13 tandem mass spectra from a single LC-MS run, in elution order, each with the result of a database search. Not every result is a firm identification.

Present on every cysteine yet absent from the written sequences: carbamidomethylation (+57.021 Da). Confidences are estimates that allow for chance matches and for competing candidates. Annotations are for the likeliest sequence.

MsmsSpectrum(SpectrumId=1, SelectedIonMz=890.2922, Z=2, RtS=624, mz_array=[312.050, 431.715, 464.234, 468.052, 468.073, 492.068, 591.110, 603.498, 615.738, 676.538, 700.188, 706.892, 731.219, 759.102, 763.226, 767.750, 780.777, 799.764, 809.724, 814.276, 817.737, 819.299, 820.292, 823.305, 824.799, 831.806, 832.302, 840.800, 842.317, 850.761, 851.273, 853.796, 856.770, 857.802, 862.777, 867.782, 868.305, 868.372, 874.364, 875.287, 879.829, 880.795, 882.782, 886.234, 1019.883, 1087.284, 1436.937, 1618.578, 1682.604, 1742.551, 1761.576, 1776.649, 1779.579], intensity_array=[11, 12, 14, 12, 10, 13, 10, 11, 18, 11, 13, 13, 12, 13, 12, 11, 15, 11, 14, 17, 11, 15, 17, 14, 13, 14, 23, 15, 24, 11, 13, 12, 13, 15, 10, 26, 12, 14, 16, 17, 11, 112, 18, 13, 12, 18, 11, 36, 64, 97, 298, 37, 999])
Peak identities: no ion series assigned
Proposed peptides: none found

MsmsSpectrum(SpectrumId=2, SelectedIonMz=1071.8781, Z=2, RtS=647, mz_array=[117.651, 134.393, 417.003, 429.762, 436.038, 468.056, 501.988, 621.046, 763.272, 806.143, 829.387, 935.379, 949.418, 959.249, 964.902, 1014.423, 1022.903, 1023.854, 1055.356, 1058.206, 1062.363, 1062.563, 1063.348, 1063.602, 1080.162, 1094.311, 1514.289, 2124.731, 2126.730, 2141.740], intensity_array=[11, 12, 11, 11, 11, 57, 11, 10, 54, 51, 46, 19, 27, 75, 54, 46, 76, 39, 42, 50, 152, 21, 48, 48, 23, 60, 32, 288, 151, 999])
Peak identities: no ion series assigned
Proposed peptides: no peptide assigned

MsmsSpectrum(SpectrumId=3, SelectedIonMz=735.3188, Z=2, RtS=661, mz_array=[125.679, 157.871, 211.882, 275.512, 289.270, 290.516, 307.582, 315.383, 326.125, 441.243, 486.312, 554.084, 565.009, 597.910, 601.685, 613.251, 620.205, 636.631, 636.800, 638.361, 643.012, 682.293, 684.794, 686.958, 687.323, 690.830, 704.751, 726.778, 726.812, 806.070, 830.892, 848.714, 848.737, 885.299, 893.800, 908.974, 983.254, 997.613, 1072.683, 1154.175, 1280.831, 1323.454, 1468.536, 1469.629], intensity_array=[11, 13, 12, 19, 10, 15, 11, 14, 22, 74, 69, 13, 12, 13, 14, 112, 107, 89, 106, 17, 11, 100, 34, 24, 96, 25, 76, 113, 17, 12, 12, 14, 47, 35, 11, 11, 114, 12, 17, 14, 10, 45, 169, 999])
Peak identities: no ion series assigned
Proposed peptides: unassigned

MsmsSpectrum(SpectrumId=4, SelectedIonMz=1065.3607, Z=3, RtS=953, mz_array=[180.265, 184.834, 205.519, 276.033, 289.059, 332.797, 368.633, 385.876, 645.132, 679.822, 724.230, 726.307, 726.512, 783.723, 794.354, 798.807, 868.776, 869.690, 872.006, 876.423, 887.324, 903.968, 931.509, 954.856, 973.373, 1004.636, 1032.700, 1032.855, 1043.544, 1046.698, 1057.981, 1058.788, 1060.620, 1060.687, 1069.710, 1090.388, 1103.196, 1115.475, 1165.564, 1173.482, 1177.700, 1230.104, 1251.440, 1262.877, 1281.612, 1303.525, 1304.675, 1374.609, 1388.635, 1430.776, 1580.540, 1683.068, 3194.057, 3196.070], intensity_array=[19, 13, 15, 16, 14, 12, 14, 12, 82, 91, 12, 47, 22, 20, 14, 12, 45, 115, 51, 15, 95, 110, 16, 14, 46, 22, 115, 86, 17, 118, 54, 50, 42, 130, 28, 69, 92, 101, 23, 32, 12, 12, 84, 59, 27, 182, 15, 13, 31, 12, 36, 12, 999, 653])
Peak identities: no ion series assigned
Proposed peptides: not identified

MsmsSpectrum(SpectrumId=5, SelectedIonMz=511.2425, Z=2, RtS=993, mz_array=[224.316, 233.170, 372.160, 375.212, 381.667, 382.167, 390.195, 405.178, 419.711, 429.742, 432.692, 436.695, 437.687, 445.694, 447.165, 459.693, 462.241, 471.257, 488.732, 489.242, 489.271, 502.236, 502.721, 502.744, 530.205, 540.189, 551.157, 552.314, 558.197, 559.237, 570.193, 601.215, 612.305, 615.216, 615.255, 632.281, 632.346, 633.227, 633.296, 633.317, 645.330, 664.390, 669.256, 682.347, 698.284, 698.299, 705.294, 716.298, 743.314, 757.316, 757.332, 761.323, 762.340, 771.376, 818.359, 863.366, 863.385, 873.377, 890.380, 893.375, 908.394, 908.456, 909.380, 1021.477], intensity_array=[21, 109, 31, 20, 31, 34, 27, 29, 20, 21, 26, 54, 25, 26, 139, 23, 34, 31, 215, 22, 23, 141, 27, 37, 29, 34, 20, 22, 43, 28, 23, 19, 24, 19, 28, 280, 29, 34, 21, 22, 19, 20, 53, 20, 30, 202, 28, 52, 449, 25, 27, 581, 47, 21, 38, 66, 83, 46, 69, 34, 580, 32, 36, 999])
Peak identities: no ion series assigned
Proposed peptides: unknown

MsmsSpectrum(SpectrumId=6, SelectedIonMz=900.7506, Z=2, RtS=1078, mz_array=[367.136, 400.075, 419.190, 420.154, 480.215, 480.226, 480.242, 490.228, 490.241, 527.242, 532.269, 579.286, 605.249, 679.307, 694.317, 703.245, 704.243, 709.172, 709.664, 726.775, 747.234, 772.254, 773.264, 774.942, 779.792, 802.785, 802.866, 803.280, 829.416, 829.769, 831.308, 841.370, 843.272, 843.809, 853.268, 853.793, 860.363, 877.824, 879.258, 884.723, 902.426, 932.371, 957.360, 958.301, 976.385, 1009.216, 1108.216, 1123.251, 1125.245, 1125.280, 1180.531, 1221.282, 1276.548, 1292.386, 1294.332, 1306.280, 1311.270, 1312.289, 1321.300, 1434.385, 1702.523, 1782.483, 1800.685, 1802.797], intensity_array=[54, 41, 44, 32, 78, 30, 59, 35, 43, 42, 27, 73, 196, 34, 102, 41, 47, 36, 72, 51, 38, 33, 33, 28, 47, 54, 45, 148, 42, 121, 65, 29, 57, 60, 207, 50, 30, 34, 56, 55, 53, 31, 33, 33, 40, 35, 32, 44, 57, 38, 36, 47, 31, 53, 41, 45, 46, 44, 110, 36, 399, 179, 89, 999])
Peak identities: no ion series assigned
Proposed peptides: no reliable match

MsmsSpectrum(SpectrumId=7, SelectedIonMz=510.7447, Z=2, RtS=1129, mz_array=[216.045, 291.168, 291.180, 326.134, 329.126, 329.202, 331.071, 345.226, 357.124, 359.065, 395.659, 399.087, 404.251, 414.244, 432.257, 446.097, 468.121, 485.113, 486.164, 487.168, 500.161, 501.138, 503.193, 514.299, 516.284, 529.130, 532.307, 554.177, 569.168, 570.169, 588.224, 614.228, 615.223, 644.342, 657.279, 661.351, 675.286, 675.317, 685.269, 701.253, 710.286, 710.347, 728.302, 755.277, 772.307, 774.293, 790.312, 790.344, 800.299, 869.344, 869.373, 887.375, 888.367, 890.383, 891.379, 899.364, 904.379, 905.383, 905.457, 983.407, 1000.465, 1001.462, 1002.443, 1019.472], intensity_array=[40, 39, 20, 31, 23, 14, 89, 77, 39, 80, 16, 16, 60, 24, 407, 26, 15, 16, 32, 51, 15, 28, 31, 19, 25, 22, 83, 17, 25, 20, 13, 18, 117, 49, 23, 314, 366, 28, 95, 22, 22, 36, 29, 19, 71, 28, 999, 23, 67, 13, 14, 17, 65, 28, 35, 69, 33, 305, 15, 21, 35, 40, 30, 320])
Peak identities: no ion series assigned
Proposed peptides: no reliable match

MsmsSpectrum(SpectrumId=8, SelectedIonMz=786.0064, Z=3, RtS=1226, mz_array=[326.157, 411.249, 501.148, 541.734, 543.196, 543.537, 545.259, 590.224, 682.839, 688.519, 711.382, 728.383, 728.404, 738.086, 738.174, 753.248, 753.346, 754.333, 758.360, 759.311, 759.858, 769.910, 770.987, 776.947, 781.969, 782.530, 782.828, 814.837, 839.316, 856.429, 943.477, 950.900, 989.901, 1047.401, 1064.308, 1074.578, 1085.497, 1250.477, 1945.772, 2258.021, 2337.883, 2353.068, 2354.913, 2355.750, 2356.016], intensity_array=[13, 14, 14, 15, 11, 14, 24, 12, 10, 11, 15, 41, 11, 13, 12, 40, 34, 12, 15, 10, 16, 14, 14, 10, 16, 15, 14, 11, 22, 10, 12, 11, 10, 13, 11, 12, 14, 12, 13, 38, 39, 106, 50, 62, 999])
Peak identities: no ion series assigned
Proposed peptides: none found

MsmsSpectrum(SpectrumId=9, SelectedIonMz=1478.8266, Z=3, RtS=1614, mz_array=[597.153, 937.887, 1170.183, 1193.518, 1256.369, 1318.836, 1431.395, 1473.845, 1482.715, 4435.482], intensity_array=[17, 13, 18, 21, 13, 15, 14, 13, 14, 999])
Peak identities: no ion series assigned
Proposed peptides: no peptide assigned

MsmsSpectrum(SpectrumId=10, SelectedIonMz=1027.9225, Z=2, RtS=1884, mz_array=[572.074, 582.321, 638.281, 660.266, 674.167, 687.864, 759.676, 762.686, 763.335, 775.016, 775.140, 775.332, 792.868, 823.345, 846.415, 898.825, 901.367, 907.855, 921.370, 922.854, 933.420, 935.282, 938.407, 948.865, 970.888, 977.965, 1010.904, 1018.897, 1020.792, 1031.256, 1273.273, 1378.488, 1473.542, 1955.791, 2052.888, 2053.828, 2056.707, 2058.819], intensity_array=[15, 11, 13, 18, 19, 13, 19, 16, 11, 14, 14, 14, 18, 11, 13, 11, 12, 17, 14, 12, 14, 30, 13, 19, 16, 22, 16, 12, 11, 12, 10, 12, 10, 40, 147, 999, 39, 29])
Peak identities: no ion series assigned
Proposed peptides: unidentified

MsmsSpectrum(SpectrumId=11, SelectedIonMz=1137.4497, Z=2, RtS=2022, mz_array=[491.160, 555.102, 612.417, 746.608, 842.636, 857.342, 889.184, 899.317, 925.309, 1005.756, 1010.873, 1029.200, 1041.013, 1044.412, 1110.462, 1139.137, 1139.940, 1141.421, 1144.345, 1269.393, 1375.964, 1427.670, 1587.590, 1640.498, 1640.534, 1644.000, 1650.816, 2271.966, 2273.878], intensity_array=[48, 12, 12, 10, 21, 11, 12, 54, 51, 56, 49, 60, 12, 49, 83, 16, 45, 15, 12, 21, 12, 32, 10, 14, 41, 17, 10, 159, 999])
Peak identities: no ion series assigned
Proposed peptides: no reliable match

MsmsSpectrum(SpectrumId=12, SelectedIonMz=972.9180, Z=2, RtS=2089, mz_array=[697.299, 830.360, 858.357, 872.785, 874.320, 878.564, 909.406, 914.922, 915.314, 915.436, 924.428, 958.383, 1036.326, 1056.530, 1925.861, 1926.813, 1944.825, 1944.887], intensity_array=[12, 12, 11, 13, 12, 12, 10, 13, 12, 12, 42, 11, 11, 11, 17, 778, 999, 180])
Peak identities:
909.406,y9
1944.825,p
Proposed peptides:
1. AET[+79.9663]LAGAMPNEAGGHPDAR - 0.35

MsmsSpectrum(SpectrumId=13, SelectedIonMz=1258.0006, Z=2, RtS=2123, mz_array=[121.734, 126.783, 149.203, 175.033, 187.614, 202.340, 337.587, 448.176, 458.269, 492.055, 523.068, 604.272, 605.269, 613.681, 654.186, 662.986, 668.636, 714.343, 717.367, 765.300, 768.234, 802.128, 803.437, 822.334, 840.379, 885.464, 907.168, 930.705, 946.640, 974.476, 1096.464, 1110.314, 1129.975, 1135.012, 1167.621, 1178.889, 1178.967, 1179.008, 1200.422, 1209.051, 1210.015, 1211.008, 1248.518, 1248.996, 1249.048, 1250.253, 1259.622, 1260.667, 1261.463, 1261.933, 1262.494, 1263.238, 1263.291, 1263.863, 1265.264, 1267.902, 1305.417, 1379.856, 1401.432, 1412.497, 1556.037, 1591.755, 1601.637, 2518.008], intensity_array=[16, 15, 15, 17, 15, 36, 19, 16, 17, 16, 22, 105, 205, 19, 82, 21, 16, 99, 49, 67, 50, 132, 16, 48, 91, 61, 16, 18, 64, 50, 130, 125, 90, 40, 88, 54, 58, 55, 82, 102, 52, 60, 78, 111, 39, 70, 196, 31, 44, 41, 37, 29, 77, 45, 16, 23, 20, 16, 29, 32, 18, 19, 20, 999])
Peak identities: no ion series assigned
Proposed peptides: not identified

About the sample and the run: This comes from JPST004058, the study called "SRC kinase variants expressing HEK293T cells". The sample originates from Homo sapiens. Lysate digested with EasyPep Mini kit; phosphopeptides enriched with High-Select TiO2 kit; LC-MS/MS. Cleaved with trypsin.